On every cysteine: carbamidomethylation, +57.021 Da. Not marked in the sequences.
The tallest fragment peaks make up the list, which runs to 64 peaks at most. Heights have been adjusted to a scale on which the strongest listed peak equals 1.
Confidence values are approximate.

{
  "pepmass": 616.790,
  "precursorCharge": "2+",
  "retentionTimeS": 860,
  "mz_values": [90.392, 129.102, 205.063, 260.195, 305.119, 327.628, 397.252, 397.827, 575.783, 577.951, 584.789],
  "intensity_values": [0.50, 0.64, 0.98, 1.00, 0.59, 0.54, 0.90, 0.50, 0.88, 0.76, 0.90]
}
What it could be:
1) M[Oxidation]GTETYHHLK | 90%
Modifications: oxidation on M1 | Chemical formula: C53H81N15O17S | Calculated monoisotopic mass: 1231.5656 Da | Intensity explained: 54% | Bond coverage: 3 of 9 | From protein: Enolase (PSYICH_LOCUS12029, A0A9P0GK15) | Species: Psylliodes chrysocephalus | Observed mass: 1231.565 Da | Order taken from the database: M1-G2, T3-H7, L9-K10
Ion assignments: 129.102 is y1-H2O | 205.063 is b2 | 260.195 is y2 | 397.252 is y3 | 584.789 is parent-CH4SO++

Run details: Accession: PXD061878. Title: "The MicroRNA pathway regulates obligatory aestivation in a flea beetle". The sample was sourced from Psylliodes chrysocephalus. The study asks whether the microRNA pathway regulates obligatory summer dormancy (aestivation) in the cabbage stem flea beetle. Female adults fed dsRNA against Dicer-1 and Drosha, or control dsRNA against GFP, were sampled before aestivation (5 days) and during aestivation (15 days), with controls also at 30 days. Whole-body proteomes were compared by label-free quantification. Conditions of this sample: material: whole body, adult females (pool of 4). Proteolysis: trypsin. Instrument = Q Exactive; fragmentation = HCD.